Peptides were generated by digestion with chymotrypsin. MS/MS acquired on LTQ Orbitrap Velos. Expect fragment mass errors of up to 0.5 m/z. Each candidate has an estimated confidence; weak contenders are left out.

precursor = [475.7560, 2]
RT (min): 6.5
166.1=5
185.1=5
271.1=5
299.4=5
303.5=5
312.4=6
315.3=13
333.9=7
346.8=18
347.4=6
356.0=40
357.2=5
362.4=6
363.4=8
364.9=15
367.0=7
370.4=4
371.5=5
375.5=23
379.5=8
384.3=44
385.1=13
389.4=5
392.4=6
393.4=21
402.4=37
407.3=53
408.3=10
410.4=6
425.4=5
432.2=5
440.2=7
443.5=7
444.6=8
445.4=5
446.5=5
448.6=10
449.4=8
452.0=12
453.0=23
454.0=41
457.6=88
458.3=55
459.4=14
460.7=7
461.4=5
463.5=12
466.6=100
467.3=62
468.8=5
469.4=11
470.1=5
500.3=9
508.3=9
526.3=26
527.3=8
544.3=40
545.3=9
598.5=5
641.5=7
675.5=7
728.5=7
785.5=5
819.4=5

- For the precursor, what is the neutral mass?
  949.497 Da; that is (m/z − 1.00728) times 2.

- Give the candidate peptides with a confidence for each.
  RAKSTPSGF
Match probability: 0.99
Also possible: -

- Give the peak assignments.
  166.1,y1
356.0,b3
357.2,b3+i
364.9,b7^2
393.4,b8^2
407.3,y4
408.3,y4+i
425.4,b4-H2O
466.6,p-H2O^2
508.3,y5
526.3,b5-H2O
544.3,b5
545.3,b5+i
641.5,b6
728.5,b7
785.5,b8

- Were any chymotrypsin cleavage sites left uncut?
  No missed sites.

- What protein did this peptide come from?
  Creatine kinase B-type (CKB, P12277), residues 43 to 51.